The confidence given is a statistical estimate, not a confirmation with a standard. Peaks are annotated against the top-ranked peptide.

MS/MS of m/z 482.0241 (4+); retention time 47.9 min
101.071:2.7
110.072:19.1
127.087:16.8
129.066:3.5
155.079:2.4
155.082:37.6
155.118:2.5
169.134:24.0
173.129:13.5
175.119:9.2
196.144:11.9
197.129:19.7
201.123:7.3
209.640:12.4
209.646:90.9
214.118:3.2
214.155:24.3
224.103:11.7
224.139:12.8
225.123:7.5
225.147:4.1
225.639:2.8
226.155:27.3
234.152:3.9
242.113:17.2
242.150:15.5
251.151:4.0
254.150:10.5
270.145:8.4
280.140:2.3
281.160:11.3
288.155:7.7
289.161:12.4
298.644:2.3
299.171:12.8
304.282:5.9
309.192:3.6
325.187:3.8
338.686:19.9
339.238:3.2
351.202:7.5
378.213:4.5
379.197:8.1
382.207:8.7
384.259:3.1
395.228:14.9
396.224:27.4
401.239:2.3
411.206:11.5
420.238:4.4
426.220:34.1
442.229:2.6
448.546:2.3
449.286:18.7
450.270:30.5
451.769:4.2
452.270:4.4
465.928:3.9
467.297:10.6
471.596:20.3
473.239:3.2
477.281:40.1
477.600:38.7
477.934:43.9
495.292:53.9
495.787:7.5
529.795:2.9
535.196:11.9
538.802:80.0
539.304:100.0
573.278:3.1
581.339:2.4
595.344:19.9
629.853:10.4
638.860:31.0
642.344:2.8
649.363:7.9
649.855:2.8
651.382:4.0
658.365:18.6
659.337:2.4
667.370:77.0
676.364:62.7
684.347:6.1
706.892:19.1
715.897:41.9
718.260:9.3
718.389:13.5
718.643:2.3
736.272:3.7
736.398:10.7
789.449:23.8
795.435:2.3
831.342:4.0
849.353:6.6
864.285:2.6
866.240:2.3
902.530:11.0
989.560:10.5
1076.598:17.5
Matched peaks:
| m/z | ion |
|---|---|
| 101.071 | a1 |
| 110.072 | Imm-H |
| 127.087 | int GP-CO |
| 155.082 | int GP |
| 169.134 | int PV-CO |
| 173.129 | int SL-CO |
| 175.119 | y1 |
| 197.129 | int PV |
| 201.123 | int SL |
| 214.155 | a2 |
| 224.103 | int PGS-H2O |
| 224.139 | b2-H2O |
| 225.123 | b2-NH3 |
| 242.113 | int PGS |
| 242.150 | b2 |
| 251.151 | int LH |
| 254.150 | int GPV |
| 270.145 | int SLS-H2O |
| 281.160 | b3-H2O |
| 288.155 | int SLS |
| 289.161 | y2 |
| 299.171 | b3 |
| 338.686 | y5++ |
| 351.202 | int GPVP |
| 378.213 | b4-H2O |
| 379.197 | b4-NH3 |
| 395.228 | y6++ |
| 396.224 | b4 |
| 401.239 | int LSSL |
| 426.220 | y3 |
| 442.229 | int PGSLS |
| 451.769 | y7++ |
| 452.270 | y7++ iso1 |
| 467.297 | a5 |
| 477.281 | b5-H2O |
| 477.600 | y13+++ |
| 477.934 | y13+++ iso1 |
| 495.292 | b5 |
| 529.795 | y9-H2O++ |
| 538.802 | y9++ |
| 539.304 | y4 |
| 595.344 | y10++ |
| 629.853 | y11-H2O++ |
| 638.860 | y11++ |
| 649.363 | b7 |
| 658.365 | y12-H2O++ |
| 659.337 | y5-NH3 |
| 667.370 | y12++ |
| 676.364 | y5 |
| 706.892 | y13-H2O++ |
| 715.897 | y13++ |
| 718.389 | b8-H2O |
| 736.398 | b8 |
| 789.449 | y6 |
| 902.530 | y7 |
| 989.560 | y8 |
| 1076.598 | y9 |
ID: QIGPVPGSLSSLLHLHNR (99%)
Modifications: none; Theoretical neutral mass: 1924.0643 Da; Error: +1.6 ppm; Protein match: Cyclic AMP-responsive element-binding protein 5 (CREB5, Q02930); Organism: Homo sapiens; Precursor neutral mass: 1924.067 Da; Stretches of unproven order: Q1-I2

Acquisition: The material is from Homo sapiens. Sample conditions: strain: U2OS; material: cells; extract: SUMO-modified peptides enriched; method: Q Exactive HF, fractionated; fraction: fraction 6. Digestion: trypsin. The technique used to fragment the peptides was HCD.